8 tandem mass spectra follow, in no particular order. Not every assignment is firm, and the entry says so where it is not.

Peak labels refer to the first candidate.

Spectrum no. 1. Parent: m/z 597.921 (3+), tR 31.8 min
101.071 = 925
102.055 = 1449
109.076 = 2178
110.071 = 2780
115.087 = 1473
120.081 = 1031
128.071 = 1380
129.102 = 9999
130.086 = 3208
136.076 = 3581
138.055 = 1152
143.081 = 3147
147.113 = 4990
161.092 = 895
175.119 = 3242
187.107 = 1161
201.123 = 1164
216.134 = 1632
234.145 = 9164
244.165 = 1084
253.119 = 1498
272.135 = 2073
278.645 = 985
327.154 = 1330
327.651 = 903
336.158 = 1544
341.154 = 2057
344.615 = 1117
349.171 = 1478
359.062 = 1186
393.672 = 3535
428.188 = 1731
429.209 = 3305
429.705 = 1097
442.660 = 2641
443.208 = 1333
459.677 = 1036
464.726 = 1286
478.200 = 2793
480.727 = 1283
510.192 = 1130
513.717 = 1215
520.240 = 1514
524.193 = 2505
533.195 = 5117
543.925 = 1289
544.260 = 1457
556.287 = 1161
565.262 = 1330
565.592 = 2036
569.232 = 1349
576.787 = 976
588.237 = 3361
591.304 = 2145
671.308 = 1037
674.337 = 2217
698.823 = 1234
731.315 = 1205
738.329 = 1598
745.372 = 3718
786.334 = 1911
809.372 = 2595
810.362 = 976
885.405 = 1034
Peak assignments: y1 (147.113) | y2 (234.145) | y3 (349.171) | y5 (591.304) | y6 (738.329) | y7 (809.372) | b2 (272.135) | b7 2+ (442.660) | y1-H2O (129.102) | y1-NH3 (130.086) | y2-H2O (216.134) | y6-CH4SO (674.337) | y7-CH4SO (745.372) | b3-H3PO4 (341.154) | b4-H3PO4 (428.188) | b5-H3PO4 (556.287) | b5-H3PO4 2+ (278.645) | b6-H3PO4 (671.308) | b6-H3PO4 2+ (336.158) | b7-H3PO4 (786.334) | b7-H3PO4 2+ (393.672) | b8-H3PO4 (885.405) | b8-H3PO4 2+ (443.208) | precursor-H3PO4 3+ (565.262) | E immonium (102.055) | precursor-H3PO4 3+ isotope (565.592)
Best match: RDS(+79.97)SKDDVAM(+15.99)LEDSK (fair); else RDSS(+79.97)KDDVAM(+15.99)LEDSK (speculative)
Localization is not certain.
Source protein: DNA repair protein XRCC1 (XRCC1, Q9UB07)

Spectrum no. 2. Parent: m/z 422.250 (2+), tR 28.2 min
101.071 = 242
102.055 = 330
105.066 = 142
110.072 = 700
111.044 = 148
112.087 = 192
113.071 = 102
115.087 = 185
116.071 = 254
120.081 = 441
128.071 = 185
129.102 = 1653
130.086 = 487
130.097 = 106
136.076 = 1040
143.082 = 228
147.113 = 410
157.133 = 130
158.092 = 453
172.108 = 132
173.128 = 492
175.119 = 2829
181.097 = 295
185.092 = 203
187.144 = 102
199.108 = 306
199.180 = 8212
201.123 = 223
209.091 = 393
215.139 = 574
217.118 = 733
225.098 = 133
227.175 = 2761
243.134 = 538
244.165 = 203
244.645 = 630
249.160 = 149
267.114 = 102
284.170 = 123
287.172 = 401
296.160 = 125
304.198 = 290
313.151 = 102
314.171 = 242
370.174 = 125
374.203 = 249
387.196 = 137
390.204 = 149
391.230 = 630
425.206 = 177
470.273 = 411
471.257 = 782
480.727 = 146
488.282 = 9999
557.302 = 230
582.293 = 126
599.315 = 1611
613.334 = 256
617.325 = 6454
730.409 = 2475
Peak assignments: y1 (175.119) | y4 (488.282) | y4 2+ (244.645) | y5 (617.325) | y6 (730.409) | b2 (227.175) | y1-NH3 (158.092) | y4-H2O (470.273) | y4-NH3 (471.257) | y5-H2O (599.315) | a2 (199.180) | int SL-CO (173.128) | int SL (201.123) | int LE-CO (215.139) | int LE (243.134) | int SLP(+15.99)-H2O (296.160) | int SLP(+15.99) (314.171) | E immonium (102.055) | R-NH3 immonium (112.087)
Best match: ILESLP(+15.99)R (tentative)

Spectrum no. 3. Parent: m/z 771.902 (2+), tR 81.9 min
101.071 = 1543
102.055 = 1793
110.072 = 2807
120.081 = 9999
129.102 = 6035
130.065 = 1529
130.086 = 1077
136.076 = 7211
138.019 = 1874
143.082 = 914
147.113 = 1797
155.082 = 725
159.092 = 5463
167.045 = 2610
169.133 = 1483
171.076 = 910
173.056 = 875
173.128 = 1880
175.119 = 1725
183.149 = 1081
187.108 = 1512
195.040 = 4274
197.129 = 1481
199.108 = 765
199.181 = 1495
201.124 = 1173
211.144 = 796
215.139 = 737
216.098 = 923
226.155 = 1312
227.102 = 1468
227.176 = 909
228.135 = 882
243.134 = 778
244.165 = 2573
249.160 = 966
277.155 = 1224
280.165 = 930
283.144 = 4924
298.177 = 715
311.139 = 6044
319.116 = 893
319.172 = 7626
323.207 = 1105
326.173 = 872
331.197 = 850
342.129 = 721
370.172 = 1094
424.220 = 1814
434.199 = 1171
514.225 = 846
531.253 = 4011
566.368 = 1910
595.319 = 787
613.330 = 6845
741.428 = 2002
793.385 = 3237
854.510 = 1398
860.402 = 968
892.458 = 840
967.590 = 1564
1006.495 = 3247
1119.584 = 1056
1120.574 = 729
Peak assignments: y1 (175.119) | y3 (319.172) | y4 (434.199) | y5 (531.253) | y7 (793.385) | y8 (892.458) | y9 (1006.495) | y10 (1119.584) | b2 (311.139) | b3 (424.220) | y5-NH3 (514.225) | a2 (283.144) | F immonium (120.081) | Y immonium (136.076)
Best match: FYLINVYVPN(+0.98)SGR (firm)
Chemical formula: C73H107N17O20
Matched intensity: 40%
Source protein: Recombination repair protein 1 (Rrp1, P27864)

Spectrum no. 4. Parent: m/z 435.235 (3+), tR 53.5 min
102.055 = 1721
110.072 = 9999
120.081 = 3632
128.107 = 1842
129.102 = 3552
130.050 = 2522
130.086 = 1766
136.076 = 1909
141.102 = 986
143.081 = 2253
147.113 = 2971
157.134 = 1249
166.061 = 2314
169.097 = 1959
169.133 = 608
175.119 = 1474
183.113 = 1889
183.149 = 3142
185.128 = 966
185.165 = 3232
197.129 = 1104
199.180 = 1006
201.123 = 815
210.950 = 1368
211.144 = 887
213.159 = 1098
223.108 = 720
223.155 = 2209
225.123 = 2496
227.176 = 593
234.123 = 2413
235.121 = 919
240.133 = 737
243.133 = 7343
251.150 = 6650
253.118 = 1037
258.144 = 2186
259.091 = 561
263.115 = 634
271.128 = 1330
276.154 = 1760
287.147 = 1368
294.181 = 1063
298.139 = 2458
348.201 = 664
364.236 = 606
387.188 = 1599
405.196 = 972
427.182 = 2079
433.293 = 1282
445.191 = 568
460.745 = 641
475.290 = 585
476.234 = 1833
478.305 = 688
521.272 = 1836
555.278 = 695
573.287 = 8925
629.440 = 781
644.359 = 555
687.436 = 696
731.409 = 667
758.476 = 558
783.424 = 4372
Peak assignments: y1 (147.113) | y2 (276.154) | y3 (405.196) | y4 (476.234) | y5 (573.287) | y5 2+ (287.147) | y7 (783.424) | y8 2+ (460.745) | b2 (271.128) | b4 (521.272) | b6 (731.409) | y1-H2O (129.102) | y1-NH3 (130.086) | y2-H2O (258.144) | y3-H2O (387.188) | y5-H2O (555.278) | b2-H2O (253.118) | a1 (130.050) | a2 (243.133) | int PA-CO (141.102) | int PA (169.097) | int PL-CO (183.149) | int LL-CO (199.180) | int PL (211.144) | int LH-CO (223.155) | int LL (227.176) | int HP (235.121) | int LH (251.150) | int EE (259.091) | int PAE (298.139) | int LHP (348.201) | int LLH (364.236) | int PAEE (427.182) | E immonium (102.055) | H immonium (110.072)
Best match: (+42.01)-DLLHPLPAEEK (fair)

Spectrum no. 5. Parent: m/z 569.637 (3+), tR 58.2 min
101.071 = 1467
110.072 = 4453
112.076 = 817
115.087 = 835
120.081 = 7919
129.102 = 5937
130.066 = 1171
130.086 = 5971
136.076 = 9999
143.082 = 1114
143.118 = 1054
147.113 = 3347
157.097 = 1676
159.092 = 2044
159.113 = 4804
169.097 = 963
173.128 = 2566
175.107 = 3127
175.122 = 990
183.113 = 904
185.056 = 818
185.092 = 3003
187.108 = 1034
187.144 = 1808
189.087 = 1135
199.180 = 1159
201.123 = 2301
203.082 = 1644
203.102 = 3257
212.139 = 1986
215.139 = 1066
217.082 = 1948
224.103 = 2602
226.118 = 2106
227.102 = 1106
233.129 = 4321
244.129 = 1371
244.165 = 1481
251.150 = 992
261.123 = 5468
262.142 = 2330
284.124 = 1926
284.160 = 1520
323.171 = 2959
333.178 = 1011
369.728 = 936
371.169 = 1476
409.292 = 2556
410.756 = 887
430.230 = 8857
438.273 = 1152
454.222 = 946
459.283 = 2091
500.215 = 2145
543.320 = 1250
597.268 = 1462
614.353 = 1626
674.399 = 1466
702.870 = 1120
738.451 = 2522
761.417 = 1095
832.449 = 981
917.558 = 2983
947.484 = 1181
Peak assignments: y1 (147.113) | y2 (262.142) | y3 (333.178) | y4 (430.230) | y5 (543.320) | y6 (614.353) | y7 (761.417) | y8 (832.449) | y9 (947.484) | y13 2+ (702.870) | b2 (203.102) | y1-H2O (129.102) | y1-NH3 (130.086) | y2-H2O (244.129) | b2-H2O (185.092) | b3-H2O (284.160) | a2 (175.107) | int PAD (284.124) | F immonium (120.081)
Best match: TTVTLDKDAFALPADK via the M+1 peak (firm)
Chemical formula: C76H124N18O26
Matched intensity: 38%
Source protein: Recombination repair protein 1 (Rrp1, P27864)

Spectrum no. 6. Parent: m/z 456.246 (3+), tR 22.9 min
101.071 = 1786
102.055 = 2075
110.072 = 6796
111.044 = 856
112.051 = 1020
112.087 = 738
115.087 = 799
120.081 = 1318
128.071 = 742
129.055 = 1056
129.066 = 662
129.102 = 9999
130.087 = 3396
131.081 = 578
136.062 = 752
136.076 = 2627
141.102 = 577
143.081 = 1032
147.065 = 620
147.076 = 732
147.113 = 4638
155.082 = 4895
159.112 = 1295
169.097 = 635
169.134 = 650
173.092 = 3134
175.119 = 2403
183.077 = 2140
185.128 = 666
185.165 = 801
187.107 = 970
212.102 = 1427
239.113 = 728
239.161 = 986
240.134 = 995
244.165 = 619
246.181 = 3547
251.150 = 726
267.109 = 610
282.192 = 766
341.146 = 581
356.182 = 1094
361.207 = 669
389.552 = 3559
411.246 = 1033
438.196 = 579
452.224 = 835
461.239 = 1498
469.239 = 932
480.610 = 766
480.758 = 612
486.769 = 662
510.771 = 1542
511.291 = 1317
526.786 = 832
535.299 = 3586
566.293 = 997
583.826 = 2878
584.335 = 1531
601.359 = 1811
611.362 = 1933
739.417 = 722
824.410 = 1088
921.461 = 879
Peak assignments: y1 (147.113) | y2 (246.181) | y5 (601.359) | y8 2+ (486.769) | y9 2+ (535.299) | y10 2+ (583.826) | y10 3+ (389.552) | y1-H2O (129.102) | y1-NH3 (130.087) | y5-NH3 (584.335) | y9-NH3 2+ (526.786) | b2-H2O (183.077) | a1 (102.055) | a2 (173.092) | int PNE (341.146) | int P(+15.99)EI (356.182) | int PPNE (438.196) | int PNEK (469.239) | int PPNEK (566.293)
Best match: EAPPNEKP(+15.99)EIVK (fair)

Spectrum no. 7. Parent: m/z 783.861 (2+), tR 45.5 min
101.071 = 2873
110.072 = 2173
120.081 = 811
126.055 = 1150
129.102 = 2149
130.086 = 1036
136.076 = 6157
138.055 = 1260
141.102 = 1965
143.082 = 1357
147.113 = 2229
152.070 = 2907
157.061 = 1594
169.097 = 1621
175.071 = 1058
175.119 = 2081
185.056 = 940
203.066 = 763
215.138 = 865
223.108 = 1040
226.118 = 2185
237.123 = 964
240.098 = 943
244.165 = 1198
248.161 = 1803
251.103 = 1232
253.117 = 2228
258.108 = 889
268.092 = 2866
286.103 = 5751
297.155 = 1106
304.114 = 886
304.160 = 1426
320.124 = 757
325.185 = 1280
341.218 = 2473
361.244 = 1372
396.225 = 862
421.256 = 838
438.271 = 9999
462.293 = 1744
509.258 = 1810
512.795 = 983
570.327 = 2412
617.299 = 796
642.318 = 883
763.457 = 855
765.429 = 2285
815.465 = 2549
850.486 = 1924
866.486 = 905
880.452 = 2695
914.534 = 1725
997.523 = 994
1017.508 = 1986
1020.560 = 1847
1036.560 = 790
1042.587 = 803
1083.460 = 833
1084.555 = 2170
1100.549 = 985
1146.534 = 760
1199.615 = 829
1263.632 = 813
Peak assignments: none made
Best match: unassigned

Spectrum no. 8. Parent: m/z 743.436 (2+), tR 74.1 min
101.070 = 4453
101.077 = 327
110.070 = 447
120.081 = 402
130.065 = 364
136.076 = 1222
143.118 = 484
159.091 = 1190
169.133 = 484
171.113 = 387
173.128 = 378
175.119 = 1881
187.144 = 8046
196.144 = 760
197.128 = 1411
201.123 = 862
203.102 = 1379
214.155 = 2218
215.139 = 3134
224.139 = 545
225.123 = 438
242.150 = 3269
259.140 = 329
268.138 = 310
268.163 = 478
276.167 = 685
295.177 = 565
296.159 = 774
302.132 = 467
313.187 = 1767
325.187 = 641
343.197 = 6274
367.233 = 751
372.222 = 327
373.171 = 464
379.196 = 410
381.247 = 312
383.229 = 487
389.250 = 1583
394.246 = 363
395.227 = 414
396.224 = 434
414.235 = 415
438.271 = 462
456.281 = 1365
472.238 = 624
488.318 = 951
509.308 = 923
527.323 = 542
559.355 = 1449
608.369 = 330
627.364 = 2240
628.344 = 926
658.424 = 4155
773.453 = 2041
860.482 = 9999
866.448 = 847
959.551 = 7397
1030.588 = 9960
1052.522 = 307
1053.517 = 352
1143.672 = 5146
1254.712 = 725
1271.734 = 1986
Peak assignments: none made
Best match: unidentified

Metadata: The specimen is from Drosophila melanogaster. The digestion used trypsin. Peptides were fragmented with HCD and the spectra were recorded on Q Exactive.